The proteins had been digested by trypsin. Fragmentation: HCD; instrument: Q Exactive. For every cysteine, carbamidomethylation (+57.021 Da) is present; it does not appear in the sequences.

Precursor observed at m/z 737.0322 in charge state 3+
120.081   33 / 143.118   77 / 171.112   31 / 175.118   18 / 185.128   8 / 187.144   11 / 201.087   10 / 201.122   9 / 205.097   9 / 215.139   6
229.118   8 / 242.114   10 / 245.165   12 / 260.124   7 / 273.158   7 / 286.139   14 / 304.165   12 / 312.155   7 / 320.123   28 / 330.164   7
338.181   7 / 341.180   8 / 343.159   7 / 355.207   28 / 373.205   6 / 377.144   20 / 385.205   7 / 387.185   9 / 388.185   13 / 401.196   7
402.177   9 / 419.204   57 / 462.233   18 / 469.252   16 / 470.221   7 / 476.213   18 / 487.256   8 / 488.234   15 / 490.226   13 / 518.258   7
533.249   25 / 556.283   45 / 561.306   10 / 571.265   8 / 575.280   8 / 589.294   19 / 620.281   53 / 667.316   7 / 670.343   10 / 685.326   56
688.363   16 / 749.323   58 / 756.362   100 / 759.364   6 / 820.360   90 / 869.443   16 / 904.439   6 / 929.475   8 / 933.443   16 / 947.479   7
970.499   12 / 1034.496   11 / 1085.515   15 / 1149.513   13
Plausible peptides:
1. GIDGFVVTSALDTLAESNPM[Oxidation]R [very high]
Modifications: oxidation on M20
Precursor error: +0.7 ppm
Intensity explained: 85%
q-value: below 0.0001
Peak annotations:
immonium F	120.081
a2	143.118
b2	171.112
y1	175.118
internal AL	185.128
internal TL-CO	187.144
internal AE	201.087
internal VT	201.122
internal GF	205.097
internal TL	215.139
internal ID	229.118
internal TSA-H2O	242.114
internal TSA	260.124
b3	286.139
internal GFV	304.165
internal LDT-H2O	312.155
internal DGF	320.123
internal LDT	330.164
b4	343.159
y3-CH4SO	355.207
internal TSAL	373.205
internal SALD	387.185
y3-H2O	401.196
y3-NH3	402.177
y3	419.204
a5	462.233
y4-CH4SO	469.252
b5	490.226
y4	533.249
y5-CH4SO	556.283
a6	561.306
b6	589.294
y5	620.281
y12(2+)	667.316
y6-CH4SO	685.326
b7	688.363
y6	749.323
y7-CH4SO	756.362
y7	820.360
y8-CH4SO	869.443
b10-H2O	929.475
y8	933.443
b10	947.479
y9	1034.496
y10-CH4SO	1085.515
y10	1149.513